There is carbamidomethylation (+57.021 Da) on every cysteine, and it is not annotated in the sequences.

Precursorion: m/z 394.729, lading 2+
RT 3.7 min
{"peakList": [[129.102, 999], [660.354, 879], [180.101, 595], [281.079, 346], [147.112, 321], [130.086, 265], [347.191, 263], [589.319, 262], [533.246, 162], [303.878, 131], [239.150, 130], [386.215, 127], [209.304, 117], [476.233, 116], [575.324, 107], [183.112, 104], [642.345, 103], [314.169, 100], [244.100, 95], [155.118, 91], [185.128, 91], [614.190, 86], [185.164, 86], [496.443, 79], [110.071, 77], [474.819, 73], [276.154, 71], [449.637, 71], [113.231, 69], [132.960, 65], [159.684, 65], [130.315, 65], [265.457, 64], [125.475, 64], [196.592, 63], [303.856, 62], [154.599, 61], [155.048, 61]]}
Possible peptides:
- KALEAEK 99%
Modifications: none
Elemental formula: C34H61N9O12
Taxon: Homo sapiens
Observed mass: 787.443 Da
Ion assignments: [(129.102, "y1-H2O"), (130.086, "y1-NH3"), (147.112, "y1"), (183.112, "b2-NH3"), (276.154, "y2"), (314.169, "internal ALE"), (347.191, "y3"), (386.215, "precursor-NH3++"), (476.233, "y4"), (589.319, "y5"), (642.345, "b6"), (660.354, "y6")]

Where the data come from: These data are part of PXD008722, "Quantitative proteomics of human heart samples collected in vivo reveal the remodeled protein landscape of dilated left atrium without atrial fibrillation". This sample is of Homo sapiens origin. Sample conditions: material: right atrium biopsy; clinical group: mitral valve regurgitation; fraction: 12. The peptides result from digestion with trypsin. Instrument: Q Exactive; fragmentation: HCD.